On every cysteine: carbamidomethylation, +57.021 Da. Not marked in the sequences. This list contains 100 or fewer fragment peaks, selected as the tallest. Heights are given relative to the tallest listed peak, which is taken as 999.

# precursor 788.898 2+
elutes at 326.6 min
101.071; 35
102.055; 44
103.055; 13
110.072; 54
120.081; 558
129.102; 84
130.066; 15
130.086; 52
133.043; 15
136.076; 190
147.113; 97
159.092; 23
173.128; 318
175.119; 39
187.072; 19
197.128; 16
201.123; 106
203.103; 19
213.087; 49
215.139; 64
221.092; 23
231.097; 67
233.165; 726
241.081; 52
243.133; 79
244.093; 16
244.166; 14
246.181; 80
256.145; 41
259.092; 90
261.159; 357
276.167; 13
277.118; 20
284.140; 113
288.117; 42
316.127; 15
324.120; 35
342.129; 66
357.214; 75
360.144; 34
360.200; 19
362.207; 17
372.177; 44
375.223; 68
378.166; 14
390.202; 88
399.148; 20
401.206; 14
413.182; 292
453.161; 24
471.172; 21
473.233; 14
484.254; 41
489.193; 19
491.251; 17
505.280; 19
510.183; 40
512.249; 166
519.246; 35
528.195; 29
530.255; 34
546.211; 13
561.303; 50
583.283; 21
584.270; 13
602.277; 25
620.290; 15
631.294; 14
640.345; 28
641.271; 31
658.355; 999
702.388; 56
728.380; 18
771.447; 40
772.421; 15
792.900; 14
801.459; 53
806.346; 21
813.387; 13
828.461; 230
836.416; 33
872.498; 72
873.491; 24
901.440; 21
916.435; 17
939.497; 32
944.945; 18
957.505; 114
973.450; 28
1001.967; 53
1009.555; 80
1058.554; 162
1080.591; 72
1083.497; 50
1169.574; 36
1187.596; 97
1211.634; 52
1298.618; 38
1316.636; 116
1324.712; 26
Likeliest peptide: FLEETEGIPWEVK (prob. 0.99)
Formula: C74H109N15O23
Monoisotopic mass: 1575.7821 Da
Explained intensity: 71%
From protein: Dynein axonemal heavy chain 17 (DNAH17, Q9UFH2)
Species: Homo sapiens
Residues the ladder does not order: F1-L2, G7-I8
Fragment ions:
- y1, 147.113
- y2, 246.181
- y3, 375.223
- y4, 561.303
- y5, 658.355
- y7, 828.461
- y8, 957.505
- y9, 1058.554
- y10, 1187.596
- y11, 1316.636
- b2, 261.159
- b3, 390.202
- b4, 519.246
- b5, 620.290
- y1-H2O, 129.102
- y1-NH3, 130.086
- y3-H2O, 357.214
- y5-H2O, 640.345
- y8-H2O, 939.497
- y10-H2O, 1169.574
- y11-H2O, 1298.618
- b5-H2O, 602.277
- a2, 233.165
- a3, 362.207
- a4, 491.251
- internal EG, 187.072
- internal ET-CO, 203.103
- internal ET-H2O, 213.087
- internal LE-CO, 215.139
- internal ET, 231.097
- internal EE-H2O, 241.081
- internal LE, 243.133
- internal PW-CO, 256.145
- internal EE, 259.092
- internal PW, 284.140
- internal TEG, 288.117
- internal WE, 316.127
- internal LEE, 372.177
- internal TEGI, 401.206
- internal PWE, 413.182
- internal PWEV, 512.249
- imm. E, 102.055
- imm. F, 120.081
- imm. W, 159.092

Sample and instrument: Sample origin: Homo sapiens. Ejaculated human spermatozoa proteins fractionated and trypsin-digested; shotgun LC-MS/MS on Q Exactive instruments, with targeted LC-SRM and immunohistochemistry validation. Proteins were proteolysed with trypsin. Precursors were fragmented using HCD.